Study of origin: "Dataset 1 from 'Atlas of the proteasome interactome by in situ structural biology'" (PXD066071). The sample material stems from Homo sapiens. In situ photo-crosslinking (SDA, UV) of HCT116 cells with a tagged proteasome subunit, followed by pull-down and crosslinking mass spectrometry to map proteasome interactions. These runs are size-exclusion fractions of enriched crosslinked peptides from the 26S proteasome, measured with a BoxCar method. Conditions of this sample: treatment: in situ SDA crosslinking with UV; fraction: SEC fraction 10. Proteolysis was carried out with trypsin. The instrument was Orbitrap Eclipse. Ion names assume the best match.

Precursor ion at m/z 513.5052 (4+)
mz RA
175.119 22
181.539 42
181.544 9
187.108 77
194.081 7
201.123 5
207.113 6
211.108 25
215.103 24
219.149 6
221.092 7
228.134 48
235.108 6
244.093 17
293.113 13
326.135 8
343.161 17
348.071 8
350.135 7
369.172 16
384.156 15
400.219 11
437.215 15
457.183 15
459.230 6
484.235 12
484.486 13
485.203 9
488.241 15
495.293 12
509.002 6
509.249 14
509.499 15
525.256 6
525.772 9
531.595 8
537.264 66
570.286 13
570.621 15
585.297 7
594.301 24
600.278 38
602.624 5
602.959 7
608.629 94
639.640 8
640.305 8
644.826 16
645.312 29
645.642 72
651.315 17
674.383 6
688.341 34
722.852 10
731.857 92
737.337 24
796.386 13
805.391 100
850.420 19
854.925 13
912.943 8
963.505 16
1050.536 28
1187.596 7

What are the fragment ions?
175.119 -> y(1) +R, 437.215 -> y(3) +FD, 600.278 -> y(4) +Y, 737.337 -> y(5) +H, 369.172 -> y(5)(2+), 850.420 -> y(6) +L, 963.505 -> y(7) +L, 1050.536 -> y(8) +S, 525.772 -> y(8)(2+), 1187.596 -> y(9) +H, 594.301 -> y(9)(2+), 644.826 -> y(10)(2+) +T, 688.341 -> y(11)(2+) +S, 459.230 -> y(11)(3+), 731.857 -> y(12)(2+) +S, 488.241 -> y(12)(3+), 805.391 -> y(13)(2+) +F, 537.264 -> y(13)(3+), 854.925 -> y(14)(2+) +V, 570.286 -> y(14)(3+), 608.629 -> y(15)(3+) +D, 651.315 -> y(16)(3+) +Q, 228.134 -> b(2) +VQ, 343.161 -> b(3) +D, 585.297 -> y(9)-18(2+), 722.852 -> y(12)-18(2+), 796.386 -> y(13)-18(2+), 211.108 -> b(2)-17, 326.135 -> b(3)-17, 509.002 -> p-18(4+), 509.249 -> p-17(4+), 187.108 -> int DV-28, 201.123 -> int SL, 207.113 -> int FS-28, 215.103 -> int DV, 235.108 -> int FS, 244.093 -> int QD, 509.499 -> p-17(4+) isotope, 570.621 -> y(14)(3+) isotope

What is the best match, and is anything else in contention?
  VQDVFSSTHSLLHYFDR: near certain

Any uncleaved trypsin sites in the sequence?
Missed sites: 0.

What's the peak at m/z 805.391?
The ion at m/z 805.391 is y(13)(2+), corresponding to the last 13 residues (FSSTHSLLHYFDR), charge 2+.

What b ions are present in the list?
b2 and b3.

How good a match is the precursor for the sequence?
theoretical_mz=513.5050; error=+0.4 ppm.